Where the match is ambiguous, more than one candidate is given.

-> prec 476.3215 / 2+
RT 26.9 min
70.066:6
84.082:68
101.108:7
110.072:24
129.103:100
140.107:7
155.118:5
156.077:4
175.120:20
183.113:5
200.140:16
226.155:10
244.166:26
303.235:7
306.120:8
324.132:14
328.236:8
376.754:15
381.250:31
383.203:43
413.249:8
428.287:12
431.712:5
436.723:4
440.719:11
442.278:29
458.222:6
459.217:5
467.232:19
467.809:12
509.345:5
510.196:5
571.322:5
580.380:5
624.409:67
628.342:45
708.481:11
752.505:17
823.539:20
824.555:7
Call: KAKPVK[Propionyl]PK
Match probability: 85%
Modifications: propionylation on K6 | Elemental formula: C45H82N12O10 | Theoretical neutral mass: 950.6277 Da | Mass error: +0.8 ppm | Explained intensity: 61% | Backbone bonds with an ion: 5 of 7 | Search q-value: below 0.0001 | Precursor neutral mass: 950.628 Da
Matched peaks:
y2+: 244.17
y3+: 428.29
y5+: 624.41
y6+: 752.51
y6++: 376.75
y7+: 823.54
b2+: 200.14
b3+: 328.24
b6+: 708.48
y1-H2O+: 129.10
y2-H2O+: 226.16
y4-H2O+: 509.35
b2-NH3+: 183.11
a1+: 101.11
prec-NH3++: 467.81
int PVK[Propionyl]: 381.25
Imm-P: 70.07
Imm-K-NH3: 84.08

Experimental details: The sample under study is from Homo sapiens. Experimental condition: strain: U2OS; material: cells (histone gel bands from total extract). The digest was prepared with trypsin. Acquisition details: instrument Q Exactive HF, fragmentation HCD.